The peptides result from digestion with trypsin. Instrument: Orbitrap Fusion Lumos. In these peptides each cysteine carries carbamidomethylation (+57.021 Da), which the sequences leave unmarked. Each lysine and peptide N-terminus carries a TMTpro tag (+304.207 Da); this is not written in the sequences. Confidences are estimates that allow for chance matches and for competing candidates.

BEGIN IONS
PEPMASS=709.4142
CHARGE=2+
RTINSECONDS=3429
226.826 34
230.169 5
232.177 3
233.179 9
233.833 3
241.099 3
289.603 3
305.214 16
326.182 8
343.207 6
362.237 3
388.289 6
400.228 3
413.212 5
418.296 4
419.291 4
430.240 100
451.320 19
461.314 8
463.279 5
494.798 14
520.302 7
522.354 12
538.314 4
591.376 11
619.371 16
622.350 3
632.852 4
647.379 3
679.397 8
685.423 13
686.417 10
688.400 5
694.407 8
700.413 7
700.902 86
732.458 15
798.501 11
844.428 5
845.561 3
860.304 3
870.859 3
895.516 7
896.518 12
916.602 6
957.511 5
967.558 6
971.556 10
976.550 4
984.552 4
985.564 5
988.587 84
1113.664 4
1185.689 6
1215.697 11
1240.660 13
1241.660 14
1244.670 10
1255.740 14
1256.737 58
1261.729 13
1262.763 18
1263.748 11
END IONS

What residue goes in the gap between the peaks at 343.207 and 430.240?
The gap comes to 87.033. The residue that fits is serine (S), residue mass 87.032.

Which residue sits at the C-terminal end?
R = arginine.

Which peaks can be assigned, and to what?
305.21	cleaved tag
326.18	y3-17
343.21	y3
413.21	y4-17
430.24	y4
461.31	b1
494.80	b5(2+)
538.31	b6(2+)
700.41	precursor-18(2+)
700.90	precursor-17(2+)
844.43	y7
957.51	y8
971.56	b5-17
988.59	b5

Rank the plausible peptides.
* RLWIDSPAR [95%]
Probably co-isolated: GTGVLYAK (2+), giving y1 451.32, b2 463.28, b3 520.30, y2 522.35, b4 619.37, b5 732.46, y4 798.50, b6 895.52